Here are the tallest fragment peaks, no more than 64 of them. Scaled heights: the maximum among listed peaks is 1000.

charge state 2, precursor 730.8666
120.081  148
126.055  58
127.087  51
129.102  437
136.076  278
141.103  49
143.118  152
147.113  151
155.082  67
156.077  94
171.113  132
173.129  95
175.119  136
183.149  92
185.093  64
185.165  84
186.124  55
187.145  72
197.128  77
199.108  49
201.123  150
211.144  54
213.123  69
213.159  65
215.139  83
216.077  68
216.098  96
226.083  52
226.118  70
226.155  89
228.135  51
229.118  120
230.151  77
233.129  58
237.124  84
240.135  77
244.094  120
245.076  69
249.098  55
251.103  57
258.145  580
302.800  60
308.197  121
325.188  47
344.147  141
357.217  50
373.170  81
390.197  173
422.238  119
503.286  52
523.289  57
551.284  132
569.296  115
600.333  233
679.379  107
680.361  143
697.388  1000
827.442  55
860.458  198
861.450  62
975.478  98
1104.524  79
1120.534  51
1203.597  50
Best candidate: SGIVEDYPPLNEK [high]
PTMs: none
Molecular formula: C65H101N15O23
Monoisotopic mass: 1459.7195 Da
Error: -0.6 ppm
Matched intensity: 73%
Bond coverage: 9 of 12
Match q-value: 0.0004
Peak annotations: y1-H2O at 129.102, Y immonium at 136.076, int. GI-CO at 143.118, y1 at 147.113, int. GI at 171.113, int. PL-CO at 183.149, int. IV-CO at 185.165, int. VE-CO at 201.123, int. PL at 211.144, int. IV at 213.159, int. NE-CO at 216.098, int. NE-H2O at 226.083, int. LN at 228.135, int. VE at 229.118, a3 at 230.151, b3-H2O at 240.135, int. NE at 244.094, int. ED at 245.076, b3 at 258.145, int. PPL at 308.197, int. PLN at 325.188, int. VED at 344.147, b4 at 357.217, y3-NH3 at 373.170, y3 at 390.197, int. PPLN at 422.238, y4 at 503.286, int. PPLNE at 551.284, y5 at 600.333, y6-H2O at 679.379, y6-NH3 at 680.361, y6 at 697.388, y7 at 860.458, y8 at 975.478, y9 at 1104.524, y10 at 1203.597

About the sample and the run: Recorded for this sample: material: conidial surface peptides (trypsin shaving); medium: potato dextrose agar. Protease: trypsin. Acquisition instrument: Q Exactive HF.